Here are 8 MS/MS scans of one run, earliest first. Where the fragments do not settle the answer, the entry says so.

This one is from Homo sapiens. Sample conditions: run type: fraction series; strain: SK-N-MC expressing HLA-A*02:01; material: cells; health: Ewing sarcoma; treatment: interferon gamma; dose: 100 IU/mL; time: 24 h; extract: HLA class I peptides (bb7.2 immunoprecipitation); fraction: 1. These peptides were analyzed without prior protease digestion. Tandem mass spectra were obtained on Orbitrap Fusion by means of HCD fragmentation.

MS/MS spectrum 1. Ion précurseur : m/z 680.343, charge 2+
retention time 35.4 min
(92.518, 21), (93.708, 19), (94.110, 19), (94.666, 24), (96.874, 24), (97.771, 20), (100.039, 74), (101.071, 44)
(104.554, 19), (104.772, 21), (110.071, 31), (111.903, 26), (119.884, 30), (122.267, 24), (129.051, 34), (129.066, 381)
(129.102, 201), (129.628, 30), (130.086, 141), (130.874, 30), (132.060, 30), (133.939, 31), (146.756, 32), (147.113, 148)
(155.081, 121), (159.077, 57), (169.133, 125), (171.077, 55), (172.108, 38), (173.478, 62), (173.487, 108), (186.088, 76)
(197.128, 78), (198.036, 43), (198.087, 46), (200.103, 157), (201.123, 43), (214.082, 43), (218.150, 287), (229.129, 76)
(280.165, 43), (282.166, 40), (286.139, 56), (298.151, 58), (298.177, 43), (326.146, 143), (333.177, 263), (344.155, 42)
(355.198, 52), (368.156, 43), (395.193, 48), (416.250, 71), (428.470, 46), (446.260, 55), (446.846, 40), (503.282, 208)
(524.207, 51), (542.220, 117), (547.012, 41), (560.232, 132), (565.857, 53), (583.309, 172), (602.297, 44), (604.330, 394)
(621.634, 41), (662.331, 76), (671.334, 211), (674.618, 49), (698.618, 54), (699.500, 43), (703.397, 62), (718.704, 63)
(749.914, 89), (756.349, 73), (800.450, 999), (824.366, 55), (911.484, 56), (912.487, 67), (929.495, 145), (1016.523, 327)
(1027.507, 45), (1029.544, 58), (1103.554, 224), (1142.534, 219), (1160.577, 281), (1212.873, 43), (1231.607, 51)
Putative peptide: unknown

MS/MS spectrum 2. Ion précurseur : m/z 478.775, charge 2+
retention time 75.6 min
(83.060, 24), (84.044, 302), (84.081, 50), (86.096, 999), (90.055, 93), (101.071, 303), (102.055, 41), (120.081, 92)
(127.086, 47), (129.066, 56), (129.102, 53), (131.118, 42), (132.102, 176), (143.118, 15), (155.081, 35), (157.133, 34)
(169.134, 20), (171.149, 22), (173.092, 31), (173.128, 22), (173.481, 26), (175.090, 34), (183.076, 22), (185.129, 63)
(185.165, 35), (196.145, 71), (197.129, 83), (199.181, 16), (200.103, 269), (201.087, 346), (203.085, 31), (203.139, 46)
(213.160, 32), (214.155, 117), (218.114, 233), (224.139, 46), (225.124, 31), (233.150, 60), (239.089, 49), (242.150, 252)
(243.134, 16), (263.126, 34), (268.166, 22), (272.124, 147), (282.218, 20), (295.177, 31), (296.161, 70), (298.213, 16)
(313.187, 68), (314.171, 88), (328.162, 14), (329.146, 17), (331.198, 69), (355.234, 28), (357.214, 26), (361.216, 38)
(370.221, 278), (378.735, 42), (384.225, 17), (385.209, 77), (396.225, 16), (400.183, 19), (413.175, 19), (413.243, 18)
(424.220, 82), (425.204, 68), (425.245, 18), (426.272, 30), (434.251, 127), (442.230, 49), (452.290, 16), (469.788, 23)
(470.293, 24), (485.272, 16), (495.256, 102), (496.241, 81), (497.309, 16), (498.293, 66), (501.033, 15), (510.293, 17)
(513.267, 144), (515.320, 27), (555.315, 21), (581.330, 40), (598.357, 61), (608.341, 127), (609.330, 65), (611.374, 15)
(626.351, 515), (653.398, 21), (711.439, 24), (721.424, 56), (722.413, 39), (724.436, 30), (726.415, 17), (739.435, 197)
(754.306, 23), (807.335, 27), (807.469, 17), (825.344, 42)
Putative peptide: QIAEALLQA
Assignment confidence: 0.99
Next best: none
Modifications: none; Elemental formula: C42H73N11O14; Intensity explained: 70%
What each peak is: 90.055 = y1; 218.114 = y2; 331.198 = y3; 515.320 = y5; 242.150 = b2; 313.187 = b3; 442.230 = b4; 513.267 = b5; 626.351 = b6; 739.435 = b7; 200.103 = y2-H2O; 201.087 = y2-NH3; 314.171 = y3-NH3; 426.272 = y4-H2O; 498.293 = y5-NH3; 224.139 = b2-H2O; 225.124 = b2-NH3; 295.177 = b3-H2O; 296.161 = b3-NH3; 424.220 = b4-H2O; 425.204 = b4-NH3; 495.256 = b5-H2O; 496.241 = b5-NH3; 608.341 = b6-H2O; 609.330 = b6-NH3; 721.424 = b7-H2O; 722.413 = b7-NH3; 101.071 = a1; 214.155 = a2; 485.272 = a5; 598.357 = a6; 711.439 = a7; 157.133 = int IA-CO; 185.129 = int IA; 272.124 = int AEA; 298.213 = int ALL; 355.234 = int LLQ; 385.209 = int IAEA; 84.044 = imm. E-H2O; 86.096 = imm. L/I; 102.055 = imm. E

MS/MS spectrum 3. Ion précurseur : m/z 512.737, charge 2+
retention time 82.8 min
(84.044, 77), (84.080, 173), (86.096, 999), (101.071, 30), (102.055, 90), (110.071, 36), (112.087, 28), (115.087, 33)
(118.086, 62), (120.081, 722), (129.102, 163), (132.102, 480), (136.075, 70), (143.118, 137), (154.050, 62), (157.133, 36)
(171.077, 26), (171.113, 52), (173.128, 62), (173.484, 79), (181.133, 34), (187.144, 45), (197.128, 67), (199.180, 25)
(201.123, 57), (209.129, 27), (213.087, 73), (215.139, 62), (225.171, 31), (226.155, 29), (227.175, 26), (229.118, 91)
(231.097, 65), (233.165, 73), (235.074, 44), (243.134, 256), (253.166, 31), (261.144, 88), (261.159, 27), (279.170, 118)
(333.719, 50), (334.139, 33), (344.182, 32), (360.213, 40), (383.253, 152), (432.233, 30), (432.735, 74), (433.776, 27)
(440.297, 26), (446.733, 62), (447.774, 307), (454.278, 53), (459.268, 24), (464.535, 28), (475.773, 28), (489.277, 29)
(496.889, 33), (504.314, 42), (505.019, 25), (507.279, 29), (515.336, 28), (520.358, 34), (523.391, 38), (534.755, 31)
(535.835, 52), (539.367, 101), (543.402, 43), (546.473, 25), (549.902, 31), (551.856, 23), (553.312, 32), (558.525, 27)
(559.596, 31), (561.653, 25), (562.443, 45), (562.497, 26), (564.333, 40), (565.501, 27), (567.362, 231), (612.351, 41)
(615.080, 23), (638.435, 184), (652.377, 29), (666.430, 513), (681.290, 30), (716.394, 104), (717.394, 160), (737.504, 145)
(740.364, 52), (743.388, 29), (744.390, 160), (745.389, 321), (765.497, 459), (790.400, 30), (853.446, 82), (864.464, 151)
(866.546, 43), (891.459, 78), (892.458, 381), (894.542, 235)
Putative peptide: no reliable match

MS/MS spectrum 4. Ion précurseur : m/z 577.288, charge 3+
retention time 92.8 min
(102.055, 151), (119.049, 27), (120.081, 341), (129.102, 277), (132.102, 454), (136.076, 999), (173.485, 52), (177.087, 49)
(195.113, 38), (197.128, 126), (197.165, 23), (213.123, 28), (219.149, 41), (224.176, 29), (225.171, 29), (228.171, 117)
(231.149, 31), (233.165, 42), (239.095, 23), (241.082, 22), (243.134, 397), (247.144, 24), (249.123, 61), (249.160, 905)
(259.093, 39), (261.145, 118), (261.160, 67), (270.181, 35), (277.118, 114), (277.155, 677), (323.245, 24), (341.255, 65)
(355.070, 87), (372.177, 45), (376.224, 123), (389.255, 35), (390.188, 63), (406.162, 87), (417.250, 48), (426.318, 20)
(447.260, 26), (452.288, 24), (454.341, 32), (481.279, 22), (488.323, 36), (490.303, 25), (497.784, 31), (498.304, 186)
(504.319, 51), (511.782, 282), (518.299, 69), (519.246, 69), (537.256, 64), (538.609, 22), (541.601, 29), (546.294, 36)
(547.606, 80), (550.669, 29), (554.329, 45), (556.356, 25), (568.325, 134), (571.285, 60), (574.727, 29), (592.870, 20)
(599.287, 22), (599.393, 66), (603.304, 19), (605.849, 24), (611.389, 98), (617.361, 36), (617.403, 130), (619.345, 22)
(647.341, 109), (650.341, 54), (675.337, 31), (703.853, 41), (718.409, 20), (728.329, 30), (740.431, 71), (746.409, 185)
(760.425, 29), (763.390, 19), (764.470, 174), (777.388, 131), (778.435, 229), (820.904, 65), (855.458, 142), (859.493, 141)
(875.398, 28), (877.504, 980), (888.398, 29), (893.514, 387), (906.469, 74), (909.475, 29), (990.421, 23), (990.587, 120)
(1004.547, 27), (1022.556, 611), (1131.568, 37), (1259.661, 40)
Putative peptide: RILDLEDFEKM(ox)FSA
Assignment confidence: 0.90
Next best: none
Modifications: oxidation on M11; Elemental formula: C77H120N18O25S; Intensity explained: 13%
What each peak is: 177.087 = y2; 599.287 = y5; 728.329 = y6; 875.398 = y7; 990.421 = y8; 498.304 = b4; 611.389 = b5; 740.431 = b6; 855.458 = b7; 1131.568 = b9; 1259.661 = b10; 703.853 = b11++; 777.388 = b12++; 820.904 = b13++; 481.279 = b4-NH3; 571.285 = p-H2O+++; 102.055 = imm. E; 120.081 = imm. F
Likely also present: YLVKIFEEL (2+, m/z 577.33): 132.102 = y1; 261.145 = y2; 277.155 = b2; 376.224 = b3; 390.188 = y3; 504.319 = b4; 537.256 = y4; 617.403 = b5; 650.341 = y5; 764.470 = b6; 778.435 = y6; 877.504 = y7; 893.514 = b7; 990.587 = y8; 1022.556 = b8

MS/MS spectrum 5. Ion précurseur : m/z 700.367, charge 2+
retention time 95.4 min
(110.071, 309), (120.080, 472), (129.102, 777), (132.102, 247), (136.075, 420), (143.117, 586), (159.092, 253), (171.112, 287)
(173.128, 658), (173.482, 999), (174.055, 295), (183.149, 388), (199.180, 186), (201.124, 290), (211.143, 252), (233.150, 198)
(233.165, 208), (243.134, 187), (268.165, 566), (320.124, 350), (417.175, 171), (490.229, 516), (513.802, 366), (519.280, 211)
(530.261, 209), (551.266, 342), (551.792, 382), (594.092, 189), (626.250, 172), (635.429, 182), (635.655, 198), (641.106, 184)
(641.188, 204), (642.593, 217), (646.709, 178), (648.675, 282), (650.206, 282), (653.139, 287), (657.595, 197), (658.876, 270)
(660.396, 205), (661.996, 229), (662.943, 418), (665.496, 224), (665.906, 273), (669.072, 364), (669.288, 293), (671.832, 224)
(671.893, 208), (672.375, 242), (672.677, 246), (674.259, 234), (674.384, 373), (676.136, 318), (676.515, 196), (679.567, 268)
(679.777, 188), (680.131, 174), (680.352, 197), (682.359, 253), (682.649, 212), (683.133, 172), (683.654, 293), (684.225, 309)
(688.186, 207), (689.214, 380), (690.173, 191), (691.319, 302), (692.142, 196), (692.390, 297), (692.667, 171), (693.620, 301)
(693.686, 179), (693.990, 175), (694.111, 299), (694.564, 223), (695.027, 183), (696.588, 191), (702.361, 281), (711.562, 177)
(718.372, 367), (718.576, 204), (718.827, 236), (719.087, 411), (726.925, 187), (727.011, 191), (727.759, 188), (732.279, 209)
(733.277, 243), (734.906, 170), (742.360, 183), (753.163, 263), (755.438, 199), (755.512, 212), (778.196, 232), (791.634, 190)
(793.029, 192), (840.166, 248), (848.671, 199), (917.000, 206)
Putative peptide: unknown

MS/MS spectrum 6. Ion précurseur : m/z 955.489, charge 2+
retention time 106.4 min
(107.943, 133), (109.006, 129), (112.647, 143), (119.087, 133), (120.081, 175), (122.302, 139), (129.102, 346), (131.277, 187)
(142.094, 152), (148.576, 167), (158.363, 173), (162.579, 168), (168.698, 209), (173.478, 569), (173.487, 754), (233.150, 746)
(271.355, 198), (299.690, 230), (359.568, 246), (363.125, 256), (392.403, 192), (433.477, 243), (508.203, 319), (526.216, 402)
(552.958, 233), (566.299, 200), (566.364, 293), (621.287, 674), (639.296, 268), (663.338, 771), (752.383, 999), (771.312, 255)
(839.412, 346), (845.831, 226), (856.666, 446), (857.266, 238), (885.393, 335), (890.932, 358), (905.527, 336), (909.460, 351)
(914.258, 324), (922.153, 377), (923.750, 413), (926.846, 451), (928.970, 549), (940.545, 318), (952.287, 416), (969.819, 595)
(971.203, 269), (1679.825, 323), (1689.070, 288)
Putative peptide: no reliable match

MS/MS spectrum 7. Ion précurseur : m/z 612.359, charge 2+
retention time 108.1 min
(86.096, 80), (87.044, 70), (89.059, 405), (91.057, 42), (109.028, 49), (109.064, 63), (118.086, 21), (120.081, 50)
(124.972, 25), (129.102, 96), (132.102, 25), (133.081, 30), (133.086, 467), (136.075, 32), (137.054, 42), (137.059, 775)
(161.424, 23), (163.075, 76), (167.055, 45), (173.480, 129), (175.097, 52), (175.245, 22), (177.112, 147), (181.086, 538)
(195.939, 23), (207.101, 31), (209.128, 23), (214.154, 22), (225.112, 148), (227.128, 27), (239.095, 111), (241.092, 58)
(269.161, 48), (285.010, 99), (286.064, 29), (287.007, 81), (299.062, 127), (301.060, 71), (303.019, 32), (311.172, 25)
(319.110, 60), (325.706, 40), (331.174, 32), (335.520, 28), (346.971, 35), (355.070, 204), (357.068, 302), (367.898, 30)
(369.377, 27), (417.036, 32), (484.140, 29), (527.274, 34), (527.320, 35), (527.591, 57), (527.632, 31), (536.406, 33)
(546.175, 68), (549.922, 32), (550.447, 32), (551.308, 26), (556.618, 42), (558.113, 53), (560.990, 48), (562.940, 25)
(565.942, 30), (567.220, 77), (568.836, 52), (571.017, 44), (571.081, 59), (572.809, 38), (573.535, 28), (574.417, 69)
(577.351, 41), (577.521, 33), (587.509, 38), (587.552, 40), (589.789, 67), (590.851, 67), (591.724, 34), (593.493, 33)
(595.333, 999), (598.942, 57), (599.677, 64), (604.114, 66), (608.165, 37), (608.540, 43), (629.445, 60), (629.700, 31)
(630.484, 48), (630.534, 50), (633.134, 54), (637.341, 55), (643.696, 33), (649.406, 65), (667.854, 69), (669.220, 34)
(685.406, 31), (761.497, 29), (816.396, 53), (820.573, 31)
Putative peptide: not identified

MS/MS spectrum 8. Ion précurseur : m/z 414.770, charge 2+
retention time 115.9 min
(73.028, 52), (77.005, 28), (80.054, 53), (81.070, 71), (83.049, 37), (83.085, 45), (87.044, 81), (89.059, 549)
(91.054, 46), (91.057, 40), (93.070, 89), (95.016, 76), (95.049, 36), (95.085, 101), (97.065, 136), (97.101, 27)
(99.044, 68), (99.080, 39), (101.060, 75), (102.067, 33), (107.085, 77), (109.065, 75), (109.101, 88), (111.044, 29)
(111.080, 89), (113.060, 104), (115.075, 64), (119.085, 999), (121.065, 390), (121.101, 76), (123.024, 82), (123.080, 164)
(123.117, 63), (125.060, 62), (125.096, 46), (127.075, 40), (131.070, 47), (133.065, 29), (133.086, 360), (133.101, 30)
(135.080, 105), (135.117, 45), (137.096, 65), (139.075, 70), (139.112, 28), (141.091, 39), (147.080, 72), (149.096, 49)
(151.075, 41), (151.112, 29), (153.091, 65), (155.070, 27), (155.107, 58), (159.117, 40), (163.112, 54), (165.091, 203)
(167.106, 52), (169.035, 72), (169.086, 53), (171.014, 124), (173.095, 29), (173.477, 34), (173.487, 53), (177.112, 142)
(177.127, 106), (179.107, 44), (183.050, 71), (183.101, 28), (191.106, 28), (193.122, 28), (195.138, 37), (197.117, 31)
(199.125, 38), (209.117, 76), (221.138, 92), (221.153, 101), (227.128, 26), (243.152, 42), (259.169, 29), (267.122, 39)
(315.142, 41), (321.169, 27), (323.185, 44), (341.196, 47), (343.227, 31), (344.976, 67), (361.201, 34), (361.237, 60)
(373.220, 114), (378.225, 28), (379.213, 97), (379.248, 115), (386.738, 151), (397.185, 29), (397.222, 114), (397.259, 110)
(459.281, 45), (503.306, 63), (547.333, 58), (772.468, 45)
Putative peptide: no confident match